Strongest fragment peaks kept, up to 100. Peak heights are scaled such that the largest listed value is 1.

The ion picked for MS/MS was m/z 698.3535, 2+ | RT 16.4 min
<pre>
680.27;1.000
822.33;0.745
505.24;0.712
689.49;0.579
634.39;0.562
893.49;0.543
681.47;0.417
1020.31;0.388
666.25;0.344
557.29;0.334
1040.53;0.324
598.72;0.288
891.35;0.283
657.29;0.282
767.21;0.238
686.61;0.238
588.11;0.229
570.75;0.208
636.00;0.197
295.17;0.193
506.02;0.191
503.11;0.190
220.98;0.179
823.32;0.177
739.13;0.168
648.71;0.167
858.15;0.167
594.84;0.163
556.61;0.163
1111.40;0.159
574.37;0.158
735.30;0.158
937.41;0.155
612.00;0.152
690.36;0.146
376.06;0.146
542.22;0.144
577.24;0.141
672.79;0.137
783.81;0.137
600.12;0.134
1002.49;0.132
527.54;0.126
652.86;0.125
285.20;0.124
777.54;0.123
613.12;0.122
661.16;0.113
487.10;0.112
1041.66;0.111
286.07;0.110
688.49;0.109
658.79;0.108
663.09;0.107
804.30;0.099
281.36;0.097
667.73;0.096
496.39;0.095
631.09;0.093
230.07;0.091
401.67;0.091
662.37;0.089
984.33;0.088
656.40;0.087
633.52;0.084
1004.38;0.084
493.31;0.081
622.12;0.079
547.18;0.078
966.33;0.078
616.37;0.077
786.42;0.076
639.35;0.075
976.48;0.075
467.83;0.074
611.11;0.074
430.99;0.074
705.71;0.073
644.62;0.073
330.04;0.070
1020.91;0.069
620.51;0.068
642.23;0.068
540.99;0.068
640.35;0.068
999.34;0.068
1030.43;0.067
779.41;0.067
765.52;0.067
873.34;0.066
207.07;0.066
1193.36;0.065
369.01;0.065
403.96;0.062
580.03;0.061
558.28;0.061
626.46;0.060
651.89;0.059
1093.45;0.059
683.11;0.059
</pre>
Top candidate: VGQAM(+15.99)ASTEEK(+229.16) (99%)
Modified residues: oxidation on M5 and a TMT 6/10/11-plex tag on K11; Formula: C54[13C]4H99N14[15N]O22S; Precursor mass error: +0.7 ppm; Explained intensity: 35%; Bonds covered: 8 of 10; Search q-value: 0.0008; Protein match: Dolichyl-diphosphooligosaccharide--protein glycosyltransferase subunit STT3A (STT3A, P46977); Species: Homo sapiens; Neutral mass: 1394.692 Da; Order taken from the database: V1-Q3
Identified fragments:
285.20	b3
376.06	y1
503.11	b5
505.24	y2
574.37	b6
616.37	y3-H2O
634.39	y3
661.16	b7
689.49	precursor-H2O²⁺
735.30	y4
822.33	y5
823.32	y5 M+1
873.34	b9-H2O
891.35	b9
893.49	y6
1020.31	b10
1040.53	y7
1041.66	y7 M+1
1093.45	y8-H2O
1111.40	y8

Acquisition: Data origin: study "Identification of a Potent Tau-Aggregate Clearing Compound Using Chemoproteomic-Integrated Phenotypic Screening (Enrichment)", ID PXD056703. Taxon: Homo sapiens. Experimental condition: strain: SH-SY5Y; material: cell lysate; extract: streptavidin enrichment of probe-labelled proteins. The proteins had been digested by trypsin. Peptides were fragmented with CID and the spectra were recorded on Orbitrap Fusion Lumos. Fragment masses are of low resolution, good to about 0.5 m/z.